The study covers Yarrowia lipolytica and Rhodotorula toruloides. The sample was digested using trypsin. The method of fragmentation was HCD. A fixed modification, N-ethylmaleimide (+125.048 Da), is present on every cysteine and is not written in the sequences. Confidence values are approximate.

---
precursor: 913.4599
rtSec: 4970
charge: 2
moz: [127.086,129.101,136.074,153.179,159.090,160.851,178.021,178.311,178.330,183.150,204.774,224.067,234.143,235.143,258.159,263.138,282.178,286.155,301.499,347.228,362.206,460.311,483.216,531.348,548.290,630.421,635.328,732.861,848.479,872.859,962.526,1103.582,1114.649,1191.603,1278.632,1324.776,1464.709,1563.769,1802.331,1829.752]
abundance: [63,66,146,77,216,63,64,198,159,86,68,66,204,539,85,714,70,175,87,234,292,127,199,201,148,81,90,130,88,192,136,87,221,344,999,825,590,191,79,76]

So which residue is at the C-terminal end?
Residue: lysine (K).

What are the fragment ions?
| m/z | ion |
|---|---|
| 234.14 | y2 |
| 347.23 | y3 |
| 460.31 | y4 |
| 531.35 | y5 |
| 630.42 | y6 |
| 848.48 | y8 |
| 962.53 | y9 |
| 1191.60 | y11 |
| 1278.63 | y12 |
| 1464.71 | y13 |
| 732.86 | y13++ |
| 1563.77 | y14 |
| 263.14 | b2 |
| 362.21 | b3 |
| 548.29 | b4 |
| 129.10 | y1-H2O |
| 235.14 | a2 |
| 258.16 | int. VW-CO |
| 286.16 | int. VW |
| 136.07 | imm. Y |
| 159.09 | imm. W |

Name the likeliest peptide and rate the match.
YVVWSNDNSMVALLSK 99%